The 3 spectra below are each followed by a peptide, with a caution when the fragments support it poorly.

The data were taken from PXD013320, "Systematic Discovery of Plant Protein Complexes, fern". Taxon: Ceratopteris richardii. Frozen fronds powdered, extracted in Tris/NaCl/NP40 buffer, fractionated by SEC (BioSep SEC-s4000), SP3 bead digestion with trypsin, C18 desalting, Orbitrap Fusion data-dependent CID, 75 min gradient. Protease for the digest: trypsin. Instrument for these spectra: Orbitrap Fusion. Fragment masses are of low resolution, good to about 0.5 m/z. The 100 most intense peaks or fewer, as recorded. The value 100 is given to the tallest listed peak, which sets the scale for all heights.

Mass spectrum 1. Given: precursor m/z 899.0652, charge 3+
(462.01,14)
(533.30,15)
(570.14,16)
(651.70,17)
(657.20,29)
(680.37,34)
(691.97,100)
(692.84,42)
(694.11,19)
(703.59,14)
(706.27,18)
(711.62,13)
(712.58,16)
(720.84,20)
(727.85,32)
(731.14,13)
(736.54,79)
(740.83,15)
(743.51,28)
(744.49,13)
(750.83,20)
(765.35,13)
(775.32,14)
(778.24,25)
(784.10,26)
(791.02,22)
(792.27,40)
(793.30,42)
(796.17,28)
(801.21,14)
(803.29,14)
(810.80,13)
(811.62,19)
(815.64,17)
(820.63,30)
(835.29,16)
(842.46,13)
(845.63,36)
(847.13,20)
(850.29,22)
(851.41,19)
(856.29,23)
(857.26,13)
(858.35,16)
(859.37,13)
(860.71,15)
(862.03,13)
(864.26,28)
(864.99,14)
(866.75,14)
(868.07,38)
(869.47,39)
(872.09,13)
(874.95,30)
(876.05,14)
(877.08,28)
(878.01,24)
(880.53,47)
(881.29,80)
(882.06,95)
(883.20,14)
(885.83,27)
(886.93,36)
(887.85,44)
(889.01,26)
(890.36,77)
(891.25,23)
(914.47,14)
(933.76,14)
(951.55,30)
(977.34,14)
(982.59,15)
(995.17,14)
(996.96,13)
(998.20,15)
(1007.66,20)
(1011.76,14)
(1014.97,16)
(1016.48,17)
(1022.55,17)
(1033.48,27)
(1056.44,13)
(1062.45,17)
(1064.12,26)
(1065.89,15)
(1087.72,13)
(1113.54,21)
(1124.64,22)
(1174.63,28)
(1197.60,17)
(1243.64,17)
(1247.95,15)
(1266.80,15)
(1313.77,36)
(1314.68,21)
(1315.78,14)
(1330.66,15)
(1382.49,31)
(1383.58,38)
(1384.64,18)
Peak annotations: no ion series assigned
Matches: unassigned

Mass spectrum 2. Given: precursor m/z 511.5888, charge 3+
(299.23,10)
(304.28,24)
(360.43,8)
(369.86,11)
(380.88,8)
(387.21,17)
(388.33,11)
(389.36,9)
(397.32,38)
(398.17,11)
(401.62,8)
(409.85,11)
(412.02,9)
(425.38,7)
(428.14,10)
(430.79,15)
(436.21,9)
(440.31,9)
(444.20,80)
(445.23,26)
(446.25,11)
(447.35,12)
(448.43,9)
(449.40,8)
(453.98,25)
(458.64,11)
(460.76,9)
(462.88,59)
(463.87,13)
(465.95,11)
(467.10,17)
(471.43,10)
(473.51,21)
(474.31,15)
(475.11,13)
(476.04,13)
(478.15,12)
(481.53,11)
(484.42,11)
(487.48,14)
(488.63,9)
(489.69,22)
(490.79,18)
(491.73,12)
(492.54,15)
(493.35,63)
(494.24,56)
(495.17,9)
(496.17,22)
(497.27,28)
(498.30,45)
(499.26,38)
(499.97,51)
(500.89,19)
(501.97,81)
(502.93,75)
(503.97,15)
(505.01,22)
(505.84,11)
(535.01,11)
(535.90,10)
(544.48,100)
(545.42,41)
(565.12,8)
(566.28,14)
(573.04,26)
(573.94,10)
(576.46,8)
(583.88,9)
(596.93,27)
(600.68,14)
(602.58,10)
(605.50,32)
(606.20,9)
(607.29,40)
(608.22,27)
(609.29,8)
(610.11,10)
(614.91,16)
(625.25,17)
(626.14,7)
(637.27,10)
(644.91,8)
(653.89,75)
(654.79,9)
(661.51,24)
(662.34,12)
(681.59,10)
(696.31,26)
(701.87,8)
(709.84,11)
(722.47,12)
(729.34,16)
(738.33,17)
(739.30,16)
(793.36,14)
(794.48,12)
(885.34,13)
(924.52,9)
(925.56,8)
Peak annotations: no ion series assigned
Matches: unidentified

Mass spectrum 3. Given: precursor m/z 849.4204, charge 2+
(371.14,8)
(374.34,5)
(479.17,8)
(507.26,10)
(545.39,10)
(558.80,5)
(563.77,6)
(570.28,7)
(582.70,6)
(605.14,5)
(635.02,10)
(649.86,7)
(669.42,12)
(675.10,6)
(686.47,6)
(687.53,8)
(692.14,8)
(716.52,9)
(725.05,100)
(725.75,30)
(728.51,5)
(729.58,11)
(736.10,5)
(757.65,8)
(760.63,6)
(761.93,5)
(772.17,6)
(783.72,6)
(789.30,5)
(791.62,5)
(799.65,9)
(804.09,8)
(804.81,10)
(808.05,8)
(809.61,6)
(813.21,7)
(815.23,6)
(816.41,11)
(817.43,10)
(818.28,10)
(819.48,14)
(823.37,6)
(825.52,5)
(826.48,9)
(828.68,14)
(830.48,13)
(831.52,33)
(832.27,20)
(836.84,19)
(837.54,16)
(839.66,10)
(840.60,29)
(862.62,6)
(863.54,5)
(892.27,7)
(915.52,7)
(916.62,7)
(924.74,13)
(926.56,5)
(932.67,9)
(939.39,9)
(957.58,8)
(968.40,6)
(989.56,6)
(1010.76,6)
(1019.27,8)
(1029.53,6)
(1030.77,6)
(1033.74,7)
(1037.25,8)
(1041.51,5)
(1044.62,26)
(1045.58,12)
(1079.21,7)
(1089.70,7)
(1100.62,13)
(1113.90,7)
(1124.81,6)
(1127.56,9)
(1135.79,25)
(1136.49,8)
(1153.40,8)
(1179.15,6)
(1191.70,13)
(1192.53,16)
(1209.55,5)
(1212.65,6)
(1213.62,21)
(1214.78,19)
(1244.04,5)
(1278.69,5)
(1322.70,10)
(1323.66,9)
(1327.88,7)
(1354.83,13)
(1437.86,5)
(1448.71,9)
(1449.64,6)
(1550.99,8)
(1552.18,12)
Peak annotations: 545.39: y5 | 729.58: y7 | 957.58: y9 | 1044.62: y10 | 1191.70: y11 | 1354.83: y12 | 507.26: b4 | 823.37: b7-NH3 | 1136.49: b10-NH3 | 1192.53: b11-H2O | 1045.58: y10 13C
Matches:
1) DNNYFSVEALGDLLK, probable
Calculated mass: 1696.8308 Da
Explained intensity: 13%
Bonds covered: 6 of 14